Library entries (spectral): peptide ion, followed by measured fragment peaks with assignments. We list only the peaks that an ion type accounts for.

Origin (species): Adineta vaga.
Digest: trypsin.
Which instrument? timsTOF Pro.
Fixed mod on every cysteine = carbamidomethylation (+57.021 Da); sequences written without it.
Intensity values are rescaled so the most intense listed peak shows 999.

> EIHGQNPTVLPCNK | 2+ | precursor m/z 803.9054
1227.62/22 <y11>
1170.60/24 <y10>
1090.57/89 <b10 iso1>
1089.57/84 <b10>
1042.54/39 <y9>
958.48/32 <b9-18>
928.50/85 <y8>
795.40/999 <precursor-17(2+)>
794.90/448 <precursor-18(2+)>
722.34/20 <b13-17(2+)>
682.84/153 <y12(2+)>
679.32/63 <b6>
631.33/141 <y5>
614.30/31 <y5-17>
518.24/326 <y4>
501.21/43 <y4-17>
421.19/47 <y3>
380.19/124 <b3>
261.16/19 <y2>
Chance of being right: 99%